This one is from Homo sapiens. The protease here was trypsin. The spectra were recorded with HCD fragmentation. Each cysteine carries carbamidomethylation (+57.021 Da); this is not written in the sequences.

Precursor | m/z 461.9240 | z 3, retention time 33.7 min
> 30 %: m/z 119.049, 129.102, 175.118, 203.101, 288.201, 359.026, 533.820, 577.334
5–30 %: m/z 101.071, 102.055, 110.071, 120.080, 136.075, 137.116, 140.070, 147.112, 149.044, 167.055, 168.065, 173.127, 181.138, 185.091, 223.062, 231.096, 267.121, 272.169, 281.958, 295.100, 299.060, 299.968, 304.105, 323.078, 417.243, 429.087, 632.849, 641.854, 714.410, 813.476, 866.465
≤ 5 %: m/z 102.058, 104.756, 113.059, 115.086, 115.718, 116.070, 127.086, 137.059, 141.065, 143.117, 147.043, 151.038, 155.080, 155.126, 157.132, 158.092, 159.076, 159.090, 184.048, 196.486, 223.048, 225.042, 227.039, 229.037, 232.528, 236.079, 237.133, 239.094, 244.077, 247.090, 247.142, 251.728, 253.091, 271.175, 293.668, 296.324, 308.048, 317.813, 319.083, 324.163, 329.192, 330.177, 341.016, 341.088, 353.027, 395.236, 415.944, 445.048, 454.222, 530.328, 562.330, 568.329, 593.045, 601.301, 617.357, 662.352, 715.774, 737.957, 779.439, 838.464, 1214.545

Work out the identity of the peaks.
175.118  y1+ +R
288.201  y2+ +L
417.243  y3+ +E
530.328  y4+ +I
617.357  y5+ +S
714.410  y6+ +P
813.476  y7+ +V
533.820  y9++ +PR
577.334  y10++ +S
641.854  y11++ +E
231.096  b2+ +TE
158.092  y1-NH3+
271.175  y2-NH3+
568.329  y10-H2O++
632.849  y11-H2O++
203.101  a2+
102.055  Imm-E

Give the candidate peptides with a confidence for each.
TESPRVPSIELR (confidence 99%)

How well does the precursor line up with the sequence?
The theoretical value, m/z 461.9245, yields a relative error of -1.2 ppm.

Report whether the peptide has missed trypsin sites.
The number of missed sites is 1: after R5.

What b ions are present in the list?
b2.

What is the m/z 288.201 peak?
m/z 288.201 is identified as y2+, representing the last 2 residues (LR), charge 1+.